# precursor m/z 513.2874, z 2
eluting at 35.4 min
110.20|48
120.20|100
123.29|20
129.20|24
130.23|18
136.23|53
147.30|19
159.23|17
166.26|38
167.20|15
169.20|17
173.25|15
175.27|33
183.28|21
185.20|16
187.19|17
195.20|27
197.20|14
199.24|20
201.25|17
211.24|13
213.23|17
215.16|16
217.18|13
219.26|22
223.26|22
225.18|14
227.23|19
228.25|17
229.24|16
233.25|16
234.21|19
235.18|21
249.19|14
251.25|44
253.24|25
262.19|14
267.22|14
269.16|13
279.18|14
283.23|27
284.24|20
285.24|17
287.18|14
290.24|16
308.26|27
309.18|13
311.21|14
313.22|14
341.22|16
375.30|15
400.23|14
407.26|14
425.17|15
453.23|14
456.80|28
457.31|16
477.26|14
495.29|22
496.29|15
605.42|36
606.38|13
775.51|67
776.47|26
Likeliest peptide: IHGLPWFR
Confidence in the match: 98%
Mods: none | Precursor error: -0.4 ppm | Explained intensity: 35% | From protein: Phosphatidate cytidylyltransferase (LOC551231, A0A7M7MPS6) | Protein positions: 119-126 | Protein's organism: Apis mellifera
Identified fragments: 110.20 is immonium H, 120.20 is immonium F, 159.23 is immonium W, 175.27 is y1, 223.26 is a2, 233.25 is b2-H2O, 251.25 is b2, 290.24 is b3-H2O, 308.26 is b3, 456.80 is y7 2+, 605.42 is y4, 606.38 is y4 iso1, 775.51 is y6, 776.47 is y6 iso1

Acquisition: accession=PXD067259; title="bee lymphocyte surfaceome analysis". The sample is from Apis mellifera. Conditions of this sample: material: hemocytes; extract: cell-surface tryptic shaving peptides. The proteins were cleaved with trypsin. For these measurements the instrument was Orbitrap Exploris 240 and fragmentation was done by HCD. Fragment masses are of low resolution, good to about 0.5 m/z.